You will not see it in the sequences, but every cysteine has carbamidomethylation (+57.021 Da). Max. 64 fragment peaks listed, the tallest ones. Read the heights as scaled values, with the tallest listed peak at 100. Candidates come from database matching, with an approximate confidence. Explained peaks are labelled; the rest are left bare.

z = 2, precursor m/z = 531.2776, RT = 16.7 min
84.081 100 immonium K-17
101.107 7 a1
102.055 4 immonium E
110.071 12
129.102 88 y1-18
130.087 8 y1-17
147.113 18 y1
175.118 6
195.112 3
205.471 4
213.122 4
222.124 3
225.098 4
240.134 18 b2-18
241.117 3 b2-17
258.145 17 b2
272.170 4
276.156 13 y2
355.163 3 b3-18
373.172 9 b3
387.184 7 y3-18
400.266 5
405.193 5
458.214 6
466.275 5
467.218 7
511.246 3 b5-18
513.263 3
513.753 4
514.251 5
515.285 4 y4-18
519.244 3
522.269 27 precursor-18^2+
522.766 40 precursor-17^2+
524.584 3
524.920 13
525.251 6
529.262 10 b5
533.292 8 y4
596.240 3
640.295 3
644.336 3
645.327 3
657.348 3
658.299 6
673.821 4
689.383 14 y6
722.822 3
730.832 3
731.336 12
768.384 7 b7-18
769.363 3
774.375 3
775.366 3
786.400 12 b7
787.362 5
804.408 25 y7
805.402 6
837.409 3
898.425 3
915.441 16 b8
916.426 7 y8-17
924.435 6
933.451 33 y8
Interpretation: KEDGVKEEK
Conf.: confident
Mods: none
Elemental formula: C44H76N12O18
Monoisotopic mass: 1060.5401 Da
Organism: Homo sapiens

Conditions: The sample material stems from Homo sapiens. Digestion was done with trypsin. Fragmentation: HCD; instrument: Q Exactive HF.